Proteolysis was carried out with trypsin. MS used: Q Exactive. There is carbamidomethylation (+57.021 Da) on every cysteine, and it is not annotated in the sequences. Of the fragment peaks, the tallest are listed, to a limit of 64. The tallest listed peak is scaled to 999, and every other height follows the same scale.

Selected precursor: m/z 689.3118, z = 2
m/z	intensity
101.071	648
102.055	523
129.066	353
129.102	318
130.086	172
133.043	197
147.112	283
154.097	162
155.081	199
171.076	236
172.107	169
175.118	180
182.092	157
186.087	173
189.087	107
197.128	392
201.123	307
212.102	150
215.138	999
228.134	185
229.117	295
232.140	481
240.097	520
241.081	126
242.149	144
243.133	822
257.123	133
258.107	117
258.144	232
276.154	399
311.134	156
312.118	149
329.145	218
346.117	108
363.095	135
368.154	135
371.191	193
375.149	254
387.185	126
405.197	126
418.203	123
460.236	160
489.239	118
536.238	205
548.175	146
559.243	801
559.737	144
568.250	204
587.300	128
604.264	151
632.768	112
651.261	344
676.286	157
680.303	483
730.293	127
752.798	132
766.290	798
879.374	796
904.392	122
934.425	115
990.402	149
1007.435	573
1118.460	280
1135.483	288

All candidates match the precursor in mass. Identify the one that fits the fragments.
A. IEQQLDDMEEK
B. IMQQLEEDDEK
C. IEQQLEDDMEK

Best fit: A
Series b and y, matched ions: 13 for A, 3 for B and 10 for C.

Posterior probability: 99%
Fragment matches:
imm. Q	101.07
imm. E	102.06
y1-H2O	129.10
y1-NH3	130.09
y1	147.11
internal LD-CO	201.12
a2	215.14
internal LD	229.12
internal EQ-H2O	240.10
internal QL	242.15
b2	243.13
internal QQ	257.12
internal EQ	258.11
y2-H2O	258.14
y2	276.15
b3	371.19
y3-H2O	387.19
y3	405.20
y4	536.24
y9-H2O(2+)	559.24
y9-NH3(2+)	559.74
y9(2+)	568.25
y10(2+)	632.77
y5	651.26
precursor-H2O(2+)	680.30
y6	766.29
y7	879.37
y8-NH3	990.40
y8	1007.44
y9-NH3	1118.46
y9	1135.48